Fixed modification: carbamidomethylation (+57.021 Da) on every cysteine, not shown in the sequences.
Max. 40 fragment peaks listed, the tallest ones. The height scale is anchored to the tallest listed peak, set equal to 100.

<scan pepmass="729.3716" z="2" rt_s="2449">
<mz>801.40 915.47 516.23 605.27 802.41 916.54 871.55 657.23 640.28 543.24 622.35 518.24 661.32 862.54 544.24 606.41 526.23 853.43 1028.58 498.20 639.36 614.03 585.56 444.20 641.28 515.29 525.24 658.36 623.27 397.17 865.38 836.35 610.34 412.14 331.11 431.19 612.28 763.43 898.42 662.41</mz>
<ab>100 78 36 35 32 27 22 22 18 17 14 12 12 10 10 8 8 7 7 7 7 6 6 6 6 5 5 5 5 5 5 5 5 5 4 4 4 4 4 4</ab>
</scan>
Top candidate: VDTNINPVSSQQR
Est. probability: 99%
PTMs: none; Chemical formula: C59H100N20O23; Monoisotopic mass: 1456.7270 Da; Matched intensity: 74%; Source protein: ABC3 transporter permease C-terminal domain-containing protein (mhp452, Q600K3); Protein positions: 665-677; Order not fixed by the main ion series: V1-D2, T3-N4, P7-V8, Q11-R13
Fragment annotation:
ion	m/z
y(3)	431.19
y(4)	518.24
y(5)	605.27
y(7)	801.40
y(8)	915.47
y(9)	1028.58
y(11)++	622.35
b(5)	543.24
b(6)	657.23
b(8)	853.43
y(8)-NH3	898.42
b(4)-H2O	412.14
b(5)-H2O	525.24
b(5)-NH3	526.23
b(6)-H2O	639.36
b(6)-NH3	640.28
b(8)-NH3	836.35
a(5)	515.29
y(5) iso1	606.41
b(6)-NH3 iso1	641.28
b(6) iso1	658.36
y(7) iso1	802.41
y(8) iso1	916.54

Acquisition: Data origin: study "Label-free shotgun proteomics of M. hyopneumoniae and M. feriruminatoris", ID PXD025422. Species listed for the study: Mesomycoplasma hyopneumoniae 232 and Mycoplasma feriruminatoris. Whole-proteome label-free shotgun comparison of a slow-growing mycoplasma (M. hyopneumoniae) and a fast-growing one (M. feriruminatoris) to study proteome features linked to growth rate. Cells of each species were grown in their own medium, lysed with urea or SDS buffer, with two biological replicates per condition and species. Experimental condition: strain: 232; material: cells; medium: Hayflick medium without glucose with 0.5% sodium pyruvate; time: 48 h growth. Cleaved with trypsin. For these measurements the instrument was LTQ Orbitrap Velos and fragmentation was done by CID. Fragment m/z values are accurate only to about 0.5.